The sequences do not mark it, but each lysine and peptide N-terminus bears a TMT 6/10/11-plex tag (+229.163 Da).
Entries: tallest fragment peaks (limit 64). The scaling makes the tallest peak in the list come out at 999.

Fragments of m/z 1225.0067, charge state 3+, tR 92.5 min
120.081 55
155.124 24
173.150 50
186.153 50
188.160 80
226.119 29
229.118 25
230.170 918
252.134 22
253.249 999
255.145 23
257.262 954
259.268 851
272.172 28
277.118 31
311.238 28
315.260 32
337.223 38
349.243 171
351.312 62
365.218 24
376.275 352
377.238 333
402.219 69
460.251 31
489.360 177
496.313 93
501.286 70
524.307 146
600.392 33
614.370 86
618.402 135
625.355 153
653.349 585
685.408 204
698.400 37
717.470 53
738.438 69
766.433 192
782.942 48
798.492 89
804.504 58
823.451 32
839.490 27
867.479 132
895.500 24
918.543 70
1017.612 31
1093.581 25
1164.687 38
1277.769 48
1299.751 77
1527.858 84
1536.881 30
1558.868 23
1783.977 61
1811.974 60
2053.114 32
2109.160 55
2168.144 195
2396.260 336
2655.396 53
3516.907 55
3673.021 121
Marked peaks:
  376.275 y1+
  489.360 y2+
  618.402 y3+
  717.470 y4+
  804.504 y5+
  918.543 y6+
  1017.612 y7+
  1164.687 y8+
  1277.769 y9+
  2109.160 y16+
  377.238 b1+
  524.307 b2+
  653.349 b3+
  766.433 b4+
  867.479 b5+
  1093.581 b7+
  782.942 b9++
  895.500 b11++
  2168.144 b14+
  2396.260 b16+
  600.392 y3-H2O+
  349.243 a1+
  496.313 a2+
  625.355 a3+
  738.438 a4+
  839.490 a5+
  3673.021 precursor+
  685.408 int(TPEK)
  698.400 int(PEKN)
  120.081 F immonium
  230.170 tag ion
Proposed sequence: FFEITPEKNPQLQDLDIFVNSVEIK, carrying a sodium ion in place of a proton (+21.982 Da) at an undetermined site, probability 90%

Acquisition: This one is from Lathyrus oleraceus subsp. oleraceus. Recorded for this sample: material: seed protein isolate. The protease used was trypsin. Acquired on Q Exactive.